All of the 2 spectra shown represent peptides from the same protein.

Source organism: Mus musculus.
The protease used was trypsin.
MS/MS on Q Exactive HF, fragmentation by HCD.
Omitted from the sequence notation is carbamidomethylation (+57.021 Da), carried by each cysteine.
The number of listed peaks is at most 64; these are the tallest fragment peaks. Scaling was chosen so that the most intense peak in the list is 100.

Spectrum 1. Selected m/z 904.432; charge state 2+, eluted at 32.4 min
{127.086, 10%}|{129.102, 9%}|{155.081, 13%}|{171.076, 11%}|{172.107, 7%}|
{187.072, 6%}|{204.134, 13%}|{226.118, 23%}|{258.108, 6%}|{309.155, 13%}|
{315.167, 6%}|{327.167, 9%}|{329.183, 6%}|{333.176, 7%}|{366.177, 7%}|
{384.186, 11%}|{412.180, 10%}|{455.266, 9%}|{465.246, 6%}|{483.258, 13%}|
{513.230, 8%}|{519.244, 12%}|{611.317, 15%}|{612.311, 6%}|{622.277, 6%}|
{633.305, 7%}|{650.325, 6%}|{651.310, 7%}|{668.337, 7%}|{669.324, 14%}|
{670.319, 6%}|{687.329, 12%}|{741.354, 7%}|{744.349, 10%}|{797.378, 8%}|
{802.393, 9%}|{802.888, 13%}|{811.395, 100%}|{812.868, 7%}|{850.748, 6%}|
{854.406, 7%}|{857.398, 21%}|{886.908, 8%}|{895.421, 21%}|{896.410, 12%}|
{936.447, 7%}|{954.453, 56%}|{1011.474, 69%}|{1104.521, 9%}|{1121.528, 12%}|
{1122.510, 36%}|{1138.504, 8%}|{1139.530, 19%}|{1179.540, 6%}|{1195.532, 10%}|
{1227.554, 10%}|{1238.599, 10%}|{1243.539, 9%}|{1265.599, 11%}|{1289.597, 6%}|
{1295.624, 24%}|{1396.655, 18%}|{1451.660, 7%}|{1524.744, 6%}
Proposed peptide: GEPGATGVQGPP(ox)GPAGEEGK (confidence 0.90)
Identified fragments:
ion	m/z
y2	204.134
y3	333.176
y5	519.244
y7	687.329
y8	744.349
y9	857.398
y10	954.453
y11	1011.474
y12	1139.530
y13	1238.599
y14	1295.624
y15	1396.655
y17	1524.744
y18^2+	811.395
b2	187.072
b5	412.180
b6	513.230
b8	669.324
b9	797.378
b10	854.406
b13	1121.528
b15	1289.597
y1-H2O	129.102
y3-H2O	315.167
y10-H2O	936.447
y12-NH3	1122.510
y18-H2O^2+	802.393
y18-NH3^2+	802.888
b8-H2O	651.310
a5	384.186
precursor-H2O^2+	895.421
internal-PG-CO	127.086
internal-PG	155.081
internal-P(ox)G	171.076
internal-PGA	226.118
internal-AGE	258.108
internal-PGAT	327.167
internal-ATGV	329.183
internal-PGATGV	483.258

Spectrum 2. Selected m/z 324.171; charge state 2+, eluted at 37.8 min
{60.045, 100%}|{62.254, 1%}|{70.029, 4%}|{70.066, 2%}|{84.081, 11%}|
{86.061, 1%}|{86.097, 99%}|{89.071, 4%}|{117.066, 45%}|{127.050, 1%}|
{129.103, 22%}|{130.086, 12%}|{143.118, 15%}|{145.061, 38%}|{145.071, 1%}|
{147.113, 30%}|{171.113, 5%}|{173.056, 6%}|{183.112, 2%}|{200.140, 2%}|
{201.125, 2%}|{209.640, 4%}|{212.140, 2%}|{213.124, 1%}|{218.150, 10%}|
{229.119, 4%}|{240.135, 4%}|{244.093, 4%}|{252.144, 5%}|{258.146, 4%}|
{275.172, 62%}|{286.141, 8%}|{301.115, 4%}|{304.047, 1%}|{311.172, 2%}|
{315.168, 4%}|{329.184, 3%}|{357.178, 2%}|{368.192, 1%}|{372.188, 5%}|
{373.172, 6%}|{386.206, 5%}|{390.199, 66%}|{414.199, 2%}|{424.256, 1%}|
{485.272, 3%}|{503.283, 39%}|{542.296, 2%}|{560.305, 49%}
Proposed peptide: SGLDGAK (confidence 0.99)
Identified fragments:
ion	m/z
y1	147.113
y2	218.150
y3	275.172
y4	390.199
y5	503.283
y5^2+	252.144
y6	560.305
b2	145.061
b3	258.146
b4	373.172
y1-H2O	129.103
y1-NH3	130.086
y2-H2O	200.140
y2-NH3	201.125
y4-H2O	372.188
y5-H2O	485.272
y6-H2O	542.296
b2-H2O	127.050
b3-H2O	240.135
a1	60.045
a2	117.066
precursor-H2O^2+	315.168
internal-GL-CO	143.118
internal-GL	171.113
internal-DG	173.056
internal-LD	229.119
internal-DGA	244.093
internal-GLD	286.141
internal-LDGA	357.178
Imm-K-NH3	84.081
Imm-L/I	86.097

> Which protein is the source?
Collagen alpha-1(I) chain (Col1a1, P11087).

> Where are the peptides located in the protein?
SGLDGAK (260-266), GEPGATGVQGPPGPAGEEGK (438-457).

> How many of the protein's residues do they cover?
The coverage comes to 27 of 1453 residues, or 2%.